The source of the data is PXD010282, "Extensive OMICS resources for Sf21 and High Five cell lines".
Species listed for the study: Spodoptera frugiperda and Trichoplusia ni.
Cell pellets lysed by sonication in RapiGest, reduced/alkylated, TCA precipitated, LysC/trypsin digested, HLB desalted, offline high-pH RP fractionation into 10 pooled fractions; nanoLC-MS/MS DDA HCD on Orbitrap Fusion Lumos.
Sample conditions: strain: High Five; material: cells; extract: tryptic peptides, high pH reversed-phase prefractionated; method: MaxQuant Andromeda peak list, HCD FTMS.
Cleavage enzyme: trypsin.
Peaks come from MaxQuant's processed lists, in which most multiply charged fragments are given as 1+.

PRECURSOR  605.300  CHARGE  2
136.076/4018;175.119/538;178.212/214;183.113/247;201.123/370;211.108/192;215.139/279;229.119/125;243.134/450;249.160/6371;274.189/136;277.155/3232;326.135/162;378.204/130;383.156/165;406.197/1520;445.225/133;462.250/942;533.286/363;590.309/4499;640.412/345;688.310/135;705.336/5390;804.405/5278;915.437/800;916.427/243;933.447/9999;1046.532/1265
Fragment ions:
- 175.12: y1 +R
- 274.19: y2 +V
- 462.25: y4 +GM
- 533.29: y5 +A
- 590.31: y6 +G
- 705.34: y7 +D
- 804.41: y8 +V
- 933.45: y9 +E
- 1046.53: y10 +L
- 277.16: b2 +YL
- 406.20: b3 +E
- 445.23: y4-NH3
- 688.31: y7-NH3
- 915.44: y9-H2O
- 916.43: y9-NH3
- 249.16: a2
- 378.20: a3
- 201.12: internal-EV-CO
- 211.11: internal-EV-H2O
- 215.14: internal-LE-CO
- 229.12: internal-EV
- 243.13: internal-LE
- 136.08: Y immonium
Leading candidate: YLEVDGAGMVR
Chance of being right: 99%
Calculated monoisotopic mass: 1208.5860 Da
Intensity explained: 98%
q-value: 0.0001
Source protein: Uncharacterized protein LOC113501534 (LOC113501534, A0A7E5WCY4)
Order not fixed by the main ion series: G8-M9